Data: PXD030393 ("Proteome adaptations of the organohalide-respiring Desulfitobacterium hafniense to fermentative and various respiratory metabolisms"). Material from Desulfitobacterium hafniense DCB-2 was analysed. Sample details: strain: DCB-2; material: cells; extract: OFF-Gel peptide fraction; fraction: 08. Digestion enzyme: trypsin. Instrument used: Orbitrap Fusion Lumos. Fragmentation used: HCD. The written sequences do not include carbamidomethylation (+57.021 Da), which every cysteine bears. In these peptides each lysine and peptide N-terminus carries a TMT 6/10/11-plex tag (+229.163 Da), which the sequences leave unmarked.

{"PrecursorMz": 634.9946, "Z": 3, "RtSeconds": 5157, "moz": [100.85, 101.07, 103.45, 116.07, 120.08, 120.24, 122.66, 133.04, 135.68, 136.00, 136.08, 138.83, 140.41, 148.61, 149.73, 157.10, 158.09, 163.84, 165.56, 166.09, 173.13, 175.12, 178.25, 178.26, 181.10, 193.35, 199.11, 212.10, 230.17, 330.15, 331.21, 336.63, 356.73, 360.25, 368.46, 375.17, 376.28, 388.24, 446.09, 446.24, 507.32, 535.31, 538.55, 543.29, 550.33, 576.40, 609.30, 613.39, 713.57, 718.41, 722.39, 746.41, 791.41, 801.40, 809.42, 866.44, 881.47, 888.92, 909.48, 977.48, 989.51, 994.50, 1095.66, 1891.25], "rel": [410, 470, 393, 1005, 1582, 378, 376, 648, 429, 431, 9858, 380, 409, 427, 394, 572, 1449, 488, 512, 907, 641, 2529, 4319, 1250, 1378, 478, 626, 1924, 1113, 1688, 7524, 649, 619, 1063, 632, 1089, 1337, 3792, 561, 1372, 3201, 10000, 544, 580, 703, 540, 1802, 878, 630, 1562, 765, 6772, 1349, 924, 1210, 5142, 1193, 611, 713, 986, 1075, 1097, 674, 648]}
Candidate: GTFPNYQGSIYDGVR, 99%
Mods: only the fixed ones
Formula: C83[13C]4H128N21[15N]O26
Share of listed intensity explained: 70%
Backbone bonds with an ion: 11 of 14
Taxon: Desulfitobacterium hafniense
Order not shown by the fragments: G1-T2, P4-N5, G13-V14
Matched peaks:
| m/z | ion |
|---|---|
| 535.31 | b3 |
| 136.08 | immonium Y |
| 331.21 | y3 |
| 746.41 | b5 |
| 866.44 | y8 |
| 388.24 | b2 |
| 507.32 | a3 |
| 175.12 | y1 |
| 212.10 | internal PN |
| 609.30 | y5 |
| 120.08 | immonium F |
| 718.41 | a5 |
| 158.09 | y1-NH3 |
| 446.24 | y4 |
| 791.41 | y7-H2O |
| 809.42 | y7 |
| 881.47 | a6 |
| 230.17 | cleaved tag |
| 994.50 | y9 |
| 375.17 | internal PNY |
| 360.25 | a2 |
| 977.48 | y9-NH3 |
| 722.39 | y6 |
| 909.48 | b6 |
| 157.10 | internal GV |
| 101.07 | immonium Q |